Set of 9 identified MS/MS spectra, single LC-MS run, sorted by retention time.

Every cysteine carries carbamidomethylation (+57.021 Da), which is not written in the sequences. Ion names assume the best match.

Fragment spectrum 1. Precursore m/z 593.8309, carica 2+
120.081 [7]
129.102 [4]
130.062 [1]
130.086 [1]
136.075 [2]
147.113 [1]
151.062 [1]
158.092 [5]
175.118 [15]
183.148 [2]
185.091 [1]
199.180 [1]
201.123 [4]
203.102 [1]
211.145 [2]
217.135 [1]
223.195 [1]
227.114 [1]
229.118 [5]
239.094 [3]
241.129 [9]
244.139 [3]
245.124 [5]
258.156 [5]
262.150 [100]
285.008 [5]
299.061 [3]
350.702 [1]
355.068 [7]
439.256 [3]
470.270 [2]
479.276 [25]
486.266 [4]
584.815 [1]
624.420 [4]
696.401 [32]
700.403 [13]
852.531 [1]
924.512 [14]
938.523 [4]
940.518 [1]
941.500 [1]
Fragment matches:
ion	m/z
y1-17	158.092
y1	175.118
int. PI-28	183.148
a2	201.123
int. PI	211.145
b2	229.118
y2-18	244.139
y2-17	245.124
int. TR	258.156
y2	262.150
y6^2+	350.702
int. PILD	439.256
y8-18^2+	470.270
y8^2+	479.276
b4	486.266
p-17^2+	584.815
b6	696.401
y6	700.403
b8	924.512
y8-17	940.518
Best match: LDTRPILDSR selected as M+1
Match probability: 0.99

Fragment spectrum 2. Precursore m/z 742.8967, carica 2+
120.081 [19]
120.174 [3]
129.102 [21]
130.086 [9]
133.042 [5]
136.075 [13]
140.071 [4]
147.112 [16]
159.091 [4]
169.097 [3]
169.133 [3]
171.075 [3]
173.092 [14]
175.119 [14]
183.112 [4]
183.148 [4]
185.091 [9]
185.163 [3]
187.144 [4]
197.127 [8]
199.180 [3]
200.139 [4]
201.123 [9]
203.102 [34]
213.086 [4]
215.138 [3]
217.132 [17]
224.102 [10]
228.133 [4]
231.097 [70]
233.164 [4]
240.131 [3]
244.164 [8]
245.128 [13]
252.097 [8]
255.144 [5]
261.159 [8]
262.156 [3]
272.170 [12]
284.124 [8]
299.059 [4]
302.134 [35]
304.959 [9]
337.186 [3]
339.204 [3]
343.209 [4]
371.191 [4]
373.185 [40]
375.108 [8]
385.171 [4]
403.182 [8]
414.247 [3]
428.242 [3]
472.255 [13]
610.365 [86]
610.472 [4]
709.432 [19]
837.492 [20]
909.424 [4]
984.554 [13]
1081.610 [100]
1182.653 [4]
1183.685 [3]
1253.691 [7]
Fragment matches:
ion	m/z
imm(F)	120.081
int. AP	169.097
int. VP-28	169.133
int. AT	173.092
y1	175.119
int. VP	197.127
int. QV-28	200.139
a2	203.102
b2-18	213.086
int. PF-28	217.132
int. QV	228.133
b2	231.097
int. PF	245.128
y2-17	255.144
y2	272.170
b3-18	284.124
b3	302.134
int. PVAA	339.204
y3	343.209
int. PFQ	373.185
b4-18	385.171
b4	403.182
y4	414.247
int. PFQV	472.255
y6	610.365
y7	709.432
y8	837.492
y9	984.554
y10	1081.610
y11	1182.653
y12	1253.691
Best match: TEATPFQVPVAAPR selected as M+1
Match probability: 0.99

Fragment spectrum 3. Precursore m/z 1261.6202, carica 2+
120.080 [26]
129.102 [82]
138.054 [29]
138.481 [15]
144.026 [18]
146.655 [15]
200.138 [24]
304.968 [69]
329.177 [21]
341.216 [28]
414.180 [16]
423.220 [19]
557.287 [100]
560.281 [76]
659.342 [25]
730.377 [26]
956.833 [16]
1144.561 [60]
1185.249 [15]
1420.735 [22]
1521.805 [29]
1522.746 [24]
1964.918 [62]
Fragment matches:
ion	m/z
imm(F)	120.080
y1-18	129.102
b2	200.138
b3	329.177
y3	423.220
b5	557.287
y4	560.281
y5	659.342
y6	730.377
y10	1144.561
y12	1420.735
y17	1964.918
Best match: AKELDPTNMTYITNQAAVHFEK selected as M+1
Match probability: 0.90

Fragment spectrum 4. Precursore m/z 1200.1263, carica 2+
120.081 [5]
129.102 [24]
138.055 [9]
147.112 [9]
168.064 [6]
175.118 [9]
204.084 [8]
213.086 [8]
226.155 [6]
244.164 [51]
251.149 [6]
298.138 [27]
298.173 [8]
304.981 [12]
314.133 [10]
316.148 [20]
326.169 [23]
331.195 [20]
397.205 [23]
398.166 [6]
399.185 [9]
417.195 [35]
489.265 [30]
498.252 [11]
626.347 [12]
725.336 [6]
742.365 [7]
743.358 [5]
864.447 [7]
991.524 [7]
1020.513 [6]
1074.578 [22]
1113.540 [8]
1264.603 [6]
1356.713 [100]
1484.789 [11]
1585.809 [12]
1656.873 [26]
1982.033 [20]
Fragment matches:
ion	m/z
imm(F)	120.081
y1-18	129.102
y1	147.112
int. PD	213.086
y2-18	226.155
y2	244.164
b3-18	298.138
int. TPD	314.133
b3	316.148
int. PDI	326.169
y3	331.195
int. PDIA	397.205
b4-18	399.185
b4	417.195
y5	489.265
int. PDIAT	498.252
int. PDIATK	626.347
b7	742.365
y8	864.447
y19^2+	991.524
y10	1074.578
y13	1356.713
y14	1484.789
y16	1656.873
y19	1982.033
Best match: DSITPDIATKPGQPLFLDSASPK selected as M+1
Match probability: 0.99

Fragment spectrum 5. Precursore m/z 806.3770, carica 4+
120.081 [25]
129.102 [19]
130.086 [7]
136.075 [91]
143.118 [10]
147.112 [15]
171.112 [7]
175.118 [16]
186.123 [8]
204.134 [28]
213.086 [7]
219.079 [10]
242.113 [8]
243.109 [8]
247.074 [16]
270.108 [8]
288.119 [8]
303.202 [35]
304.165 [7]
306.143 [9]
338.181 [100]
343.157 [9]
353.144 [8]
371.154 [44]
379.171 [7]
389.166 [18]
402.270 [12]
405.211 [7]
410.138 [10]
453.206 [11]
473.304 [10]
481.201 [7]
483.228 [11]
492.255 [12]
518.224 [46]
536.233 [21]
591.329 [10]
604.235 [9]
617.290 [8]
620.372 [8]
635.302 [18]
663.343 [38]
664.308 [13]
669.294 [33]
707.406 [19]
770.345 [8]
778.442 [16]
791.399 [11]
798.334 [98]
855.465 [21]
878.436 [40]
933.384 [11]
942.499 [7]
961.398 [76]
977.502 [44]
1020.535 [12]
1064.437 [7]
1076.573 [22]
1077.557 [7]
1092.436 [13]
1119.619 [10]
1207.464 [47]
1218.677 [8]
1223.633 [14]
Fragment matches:
ion	m/z
imm(F)	120.081
y1-18	129.102
y1-17	130.086
imm(Y)	136.075
int. AV-28	143.118
y1	147.112
int. AV	171.112
y2-18	186.123
y2	204.134
int. MS	219.079
int. SPG	242.113
int. NQ	243.109
int. MD	247.074
y3	303.202
int. ASF	306.143
int. SHL	338.181
int. PGSH	379.171
y4	402.270
int. SFAV	405.211
int. YMD	410.138
y5	473.304
b8^2+	481.201
b4	483.228
int. PGSHL	492.255
b10^2+	604.235
y6	620.372
b6	669.294
y7	707.406
a7	770.345
y8	778.442
b7	798.334
y17^2+	855.465
y19^2+	942.499
b8	961.398
y10	1020.535
a9	1064.437
b9	1092.436
y11	1119.619
b10	1207.464
y12	1218.677
Best match: RPNDADEYMDMSSPGSHLVVNQASFAVVGK selected as M+1
Match probability: 0.99

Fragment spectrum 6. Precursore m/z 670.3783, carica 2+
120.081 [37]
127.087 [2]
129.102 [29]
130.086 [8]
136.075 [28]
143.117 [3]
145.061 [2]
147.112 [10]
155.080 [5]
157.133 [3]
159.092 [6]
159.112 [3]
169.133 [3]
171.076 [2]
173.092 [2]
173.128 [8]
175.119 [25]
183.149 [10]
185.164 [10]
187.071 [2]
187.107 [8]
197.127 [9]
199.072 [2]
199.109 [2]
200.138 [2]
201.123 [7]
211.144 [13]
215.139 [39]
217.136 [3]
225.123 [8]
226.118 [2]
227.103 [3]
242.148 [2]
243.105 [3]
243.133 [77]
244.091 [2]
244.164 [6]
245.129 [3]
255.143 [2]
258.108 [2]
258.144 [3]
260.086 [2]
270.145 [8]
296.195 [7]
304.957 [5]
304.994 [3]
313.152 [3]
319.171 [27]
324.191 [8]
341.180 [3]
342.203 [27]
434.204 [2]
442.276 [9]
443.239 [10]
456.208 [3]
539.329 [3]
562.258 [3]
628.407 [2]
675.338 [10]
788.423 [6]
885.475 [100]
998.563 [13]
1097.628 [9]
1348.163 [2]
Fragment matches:
ion	m/z
int. GS	145.061
y1	175.119
int. IP-28	183.149
int. IP	211.144
a2	215.139
b2-18	225.123
int. IQ	242.148
b2	243.133
int. QN(deam)	244.091
int. N(deam)GS	260.086
y3	319.171
b3-18	324.191
b3	342.203
y4	434.204
y8^2+	443.239
y5	562.258
y6	675.338
y7	788.423
y8	885.475
y9	998.563
y10	1097.628
Best match: ELVIPLIQN(deam)GSR
Match probability: 0.99

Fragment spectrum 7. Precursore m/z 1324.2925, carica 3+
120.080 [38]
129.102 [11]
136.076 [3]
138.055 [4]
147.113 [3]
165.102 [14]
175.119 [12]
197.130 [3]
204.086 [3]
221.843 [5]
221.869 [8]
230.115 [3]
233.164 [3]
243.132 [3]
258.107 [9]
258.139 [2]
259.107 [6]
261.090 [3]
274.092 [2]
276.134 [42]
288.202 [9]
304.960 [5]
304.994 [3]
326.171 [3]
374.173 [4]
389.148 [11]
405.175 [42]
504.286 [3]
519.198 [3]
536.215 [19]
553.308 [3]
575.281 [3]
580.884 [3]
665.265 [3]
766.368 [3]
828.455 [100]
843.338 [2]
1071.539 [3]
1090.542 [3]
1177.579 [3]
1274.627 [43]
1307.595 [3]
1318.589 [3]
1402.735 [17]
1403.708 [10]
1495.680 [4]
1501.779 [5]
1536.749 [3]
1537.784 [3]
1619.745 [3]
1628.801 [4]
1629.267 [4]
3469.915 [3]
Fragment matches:
ion	m/z
imm(F)	120.080
y1	175.119
int. IE	243.132
int. QE	258.107
b2-17	259.107
int. EM	261.090
b2	276.134
y2	288.202
int. EMI	374.173
int. QEM	389.148
b3	405.175
b4	536.215
y7	828.455
y18^2+	1071.539
y9	1090.542
y10	1177.579
y11	1274.627
y12	1402.735
y13	1501.779
y26-17^2+	1536.749
Best match: FQEMIETTLDM(ox)DQVENHEFLVKPSFDPNLSELR selected as M+3
Match probability: 0.90

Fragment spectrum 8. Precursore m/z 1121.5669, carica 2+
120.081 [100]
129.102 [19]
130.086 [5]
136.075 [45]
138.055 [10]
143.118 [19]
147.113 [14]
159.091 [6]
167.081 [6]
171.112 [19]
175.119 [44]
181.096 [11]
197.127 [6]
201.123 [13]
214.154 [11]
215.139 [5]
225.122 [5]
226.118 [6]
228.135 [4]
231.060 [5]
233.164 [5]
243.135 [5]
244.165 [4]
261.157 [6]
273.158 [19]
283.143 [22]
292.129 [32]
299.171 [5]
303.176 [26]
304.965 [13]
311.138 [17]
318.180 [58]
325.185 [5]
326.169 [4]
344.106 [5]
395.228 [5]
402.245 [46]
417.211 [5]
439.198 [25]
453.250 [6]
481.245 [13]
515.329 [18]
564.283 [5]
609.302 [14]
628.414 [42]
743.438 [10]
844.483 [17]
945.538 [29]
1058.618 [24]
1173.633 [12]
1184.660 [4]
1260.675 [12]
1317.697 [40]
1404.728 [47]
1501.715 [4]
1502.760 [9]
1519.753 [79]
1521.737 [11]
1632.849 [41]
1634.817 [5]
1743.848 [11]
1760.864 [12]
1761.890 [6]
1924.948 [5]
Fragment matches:
ion	m/z
imm(F)	120.081
imm(Y)	136.075
a2	143.118
b2	171.112
y1	175.119
int. LT-18	197.127
int. LT	215.139
int. VQ	228.135
int. IF-28	233.164
int. IF	261.157
int. FY-28	283.143
int. YQ	292.129
y2	303.176
int. FY	311.138
b3	318.180
y3	402.245
int. FYQ	439.198
a4	453.250
b4	481.245
y4	515.329
b5	609.302
y5	628.414
y6	743.438
y7	844.483
y8	945.538
y9	1058.618
y11	1260.675
y12	1317.697
y13	1404.728
y14	1519.753
y15	1632.849
Best match: GIFYQIDSGSDLTTDLIVQR selected as M+1
Match probability: 0.99

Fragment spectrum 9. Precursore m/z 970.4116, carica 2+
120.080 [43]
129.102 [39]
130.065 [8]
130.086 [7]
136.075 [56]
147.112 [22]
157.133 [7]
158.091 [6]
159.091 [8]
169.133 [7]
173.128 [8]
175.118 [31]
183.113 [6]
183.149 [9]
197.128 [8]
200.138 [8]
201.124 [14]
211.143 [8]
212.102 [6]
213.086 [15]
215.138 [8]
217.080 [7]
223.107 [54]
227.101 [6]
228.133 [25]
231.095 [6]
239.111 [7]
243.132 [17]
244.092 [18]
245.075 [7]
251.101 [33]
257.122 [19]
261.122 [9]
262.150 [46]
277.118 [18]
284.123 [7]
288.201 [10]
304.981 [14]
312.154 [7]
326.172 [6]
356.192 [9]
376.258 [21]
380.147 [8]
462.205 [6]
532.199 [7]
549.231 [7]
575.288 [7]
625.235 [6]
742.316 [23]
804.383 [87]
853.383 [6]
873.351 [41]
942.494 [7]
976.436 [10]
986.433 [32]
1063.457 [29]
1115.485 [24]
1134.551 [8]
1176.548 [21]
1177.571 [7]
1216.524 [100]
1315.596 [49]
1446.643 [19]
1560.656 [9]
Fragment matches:
ion	m/z
imm(Y)	136.075
y1-17	158.091
int. VT-28	173.128
y1	175.118
int. VT-18	183.113
int. VT	201.124
int. TE-18	213.086
int. EI-28	215.138
a2	223.107
int. TE	231.095
int. EI	243.132
int. EN	244.092
b2	251.101
b3	380.147
y9-18^2+	549.231
b5	625.235
y6	742.316
y7	873.351
y8	986.433
y9	1115.485
y10	1216.524
y11	1315.596
y12	1446.643
y13	1560.656
Best match: SYENMVTEIMSMGYER
Match probability: 0.99

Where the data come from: organism=Mus musculus. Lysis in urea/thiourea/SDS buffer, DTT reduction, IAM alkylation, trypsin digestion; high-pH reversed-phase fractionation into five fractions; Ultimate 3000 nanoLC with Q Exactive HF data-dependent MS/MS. Sample conditions: material: male germ cells; fraction: fraction 3. Digestion of the proteins employed trypsin. Which instrument and fragmentation? Q Exactive HF and HCD.